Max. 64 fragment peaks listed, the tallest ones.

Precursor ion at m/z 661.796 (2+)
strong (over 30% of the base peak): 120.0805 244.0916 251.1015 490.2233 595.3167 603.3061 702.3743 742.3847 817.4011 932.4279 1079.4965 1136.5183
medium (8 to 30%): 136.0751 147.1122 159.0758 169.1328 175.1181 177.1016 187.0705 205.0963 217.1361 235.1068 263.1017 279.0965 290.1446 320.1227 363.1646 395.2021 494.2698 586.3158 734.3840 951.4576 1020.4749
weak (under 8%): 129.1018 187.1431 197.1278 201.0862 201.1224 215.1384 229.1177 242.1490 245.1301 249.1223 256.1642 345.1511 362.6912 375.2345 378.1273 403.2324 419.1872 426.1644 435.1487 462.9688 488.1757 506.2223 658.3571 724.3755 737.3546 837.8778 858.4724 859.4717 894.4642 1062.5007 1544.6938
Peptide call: DAGFDDVIAEDR
Confidence: 99%
Mods: none | Calculated monoisotopic mass: 1321.5786 Da | Backbone bonds with an ion: 10 of 11 | Observed mass: 1321.577 Da | Order not fixed by the main ion series: D1-A2
Explained peaks: y1 175.1181; y2 290.1446; y3 419.1872; y4 490.2233; y5 603.3061; y6 702.3743; y7 817.4011; y8 932.4279; y9 1079.4965; y10 1136.5183; b2 187.0705; b3 244.0916; b5-18 488.1757; a2 159.0758; GF-28 internal 177.1016; AE internal 201.0862; GF internal 205.0963; FD-28 internal 235.1068; FD internal 263.1017; GFD internal 320.1227; FDD internal 378.1273; GFDD internal 435.1487; immonium F 120.0805

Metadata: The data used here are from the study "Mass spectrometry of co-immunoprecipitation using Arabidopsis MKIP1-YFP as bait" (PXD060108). The sample under study is from Arabidopsis thaliana. The sample: strain: Col-0; extract: anti-YFP co-immunoprecipitate. Peptides were produced with trypsin as the protease. For these measurements the instrument was Q Exactive. Processing: isotope clusters collapsed and converted to charge 1; other peaks left as measured.